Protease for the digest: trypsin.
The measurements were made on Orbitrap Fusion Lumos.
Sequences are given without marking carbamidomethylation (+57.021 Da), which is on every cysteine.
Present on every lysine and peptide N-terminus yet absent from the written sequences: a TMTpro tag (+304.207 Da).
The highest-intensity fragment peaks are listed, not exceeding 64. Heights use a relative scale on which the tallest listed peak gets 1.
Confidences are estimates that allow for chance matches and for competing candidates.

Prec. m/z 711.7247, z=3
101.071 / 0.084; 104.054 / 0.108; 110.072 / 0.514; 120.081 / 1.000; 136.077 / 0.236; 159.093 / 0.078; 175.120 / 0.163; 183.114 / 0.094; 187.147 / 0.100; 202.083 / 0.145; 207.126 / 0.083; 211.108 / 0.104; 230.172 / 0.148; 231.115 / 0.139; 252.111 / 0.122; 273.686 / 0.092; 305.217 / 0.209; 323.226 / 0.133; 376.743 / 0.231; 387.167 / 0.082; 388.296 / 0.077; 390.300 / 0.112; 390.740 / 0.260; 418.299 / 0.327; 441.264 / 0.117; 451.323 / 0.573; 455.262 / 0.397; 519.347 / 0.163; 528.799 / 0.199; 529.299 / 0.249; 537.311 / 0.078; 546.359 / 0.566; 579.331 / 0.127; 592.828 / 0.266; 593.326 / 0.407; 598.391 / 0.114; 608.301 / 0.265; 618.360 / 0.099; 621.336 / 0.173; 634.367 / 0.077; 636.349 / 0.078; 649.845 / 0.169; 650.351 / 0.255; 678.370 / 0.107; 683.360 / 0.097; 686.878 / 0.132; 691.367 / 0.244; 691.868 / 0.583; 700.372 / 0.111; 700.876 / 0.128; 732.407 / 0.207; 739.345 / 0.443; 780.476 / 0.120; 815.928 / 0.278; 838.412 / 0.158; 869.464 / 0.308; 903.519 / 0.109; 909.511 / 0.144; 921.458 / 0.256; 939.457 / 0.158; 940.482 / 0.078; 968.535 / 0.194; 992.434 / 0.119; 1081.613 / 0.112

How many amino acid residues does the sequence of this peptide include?
It has 17 residues.

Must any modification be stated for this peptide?
No.

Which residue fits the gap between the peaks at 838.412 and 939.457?
The separation is 101.045, consistent with threonine (T) at residue mass 101.048.

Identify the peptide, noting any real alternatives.
DMGMVTILVHNTASALR (confident)

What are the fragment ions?
immonium M (104.054), immonium H (110.072), y1 (175.120), whole tag (305.217), b3 (608.301), y6 (618.360), y7 (732.407), b4 (739.345), b5 (838.412), y8 (869.464), b6-H2O (921.458), b6 (939.457), y9 (968.535), y10 (1081.613)

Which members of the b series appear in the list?
b3, b4, b5 and b6.